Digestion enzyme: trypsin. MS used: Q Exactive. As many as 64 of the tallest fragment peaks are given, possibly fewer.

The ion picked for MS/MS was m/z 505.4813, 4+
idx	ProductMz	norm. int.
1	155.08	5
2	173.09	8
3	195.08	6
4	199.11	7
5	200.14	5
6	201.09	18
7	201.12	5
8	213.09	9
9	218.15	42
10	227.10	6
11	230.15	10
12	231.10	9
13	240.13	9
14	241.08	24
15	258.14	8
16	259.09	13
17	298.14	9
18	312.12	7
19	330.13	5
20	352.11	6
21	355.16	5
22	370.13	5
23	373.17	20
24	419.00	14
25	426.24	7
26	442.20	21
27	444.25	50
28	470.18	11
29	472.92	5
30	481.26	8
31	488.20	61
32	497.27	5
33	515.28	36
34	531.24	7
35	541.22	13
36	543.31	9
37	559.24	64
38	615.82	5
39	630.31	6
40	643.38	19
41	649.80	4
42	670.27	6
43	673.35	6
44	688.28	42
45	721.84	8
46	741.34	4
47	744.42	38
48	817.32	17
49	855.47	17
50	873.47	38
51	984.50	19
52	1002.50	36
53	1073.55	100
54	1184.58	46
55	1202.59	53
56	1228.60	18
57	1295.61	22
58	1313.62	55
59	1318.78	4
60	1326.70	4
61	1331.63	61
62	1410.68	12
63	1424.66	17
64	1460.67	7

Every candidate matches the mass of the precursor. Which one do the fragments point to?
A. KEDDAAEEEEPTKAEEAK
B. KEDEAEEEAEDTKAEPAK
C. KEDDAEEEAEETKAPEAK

(C)
Matched b and y fragment ions: 8 for A, 7 for B and 17 for C.

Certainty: 0.99
Assigned peaks:
173.09  internal-AE-CO
199.11  internal-PE-CO
200.14  y2-H2O
201.09  internal-AE
201.12  y2-NH3
213.09  internal-ET-H2O
218.15  y2
227.10  internal-PE
230.15  a2
231.10  internal-ET
240.13  b2-H2O
241.08  internal-EE-H2O
258.14  b2
259.09  internal-EE
298.14  internal-APE
312.12  internal-AEE-H2O
330.13  internal-AEE
355.16  b3-H2O
373.17  b3
426.24  y4-H2O
444.25  y4
470.18  b4-H2O
488.20  b4
497.27  y5-H2O
515.28  y5
531.24  a5
559.24  b5
643.38  y6
670.27  b6-H2O
688.28  b6
721.84  y13-H2O²⁺
744.42  y7
817.32  b7
855.47  y8-H2O
873.47  y8
984.50  y9-H2O
1002.50  y9
1073.55  y10
1184.58  y11-H2O
1202.59  y11
1313.62  y12-H2O
1331.63  y12
1460.67  y13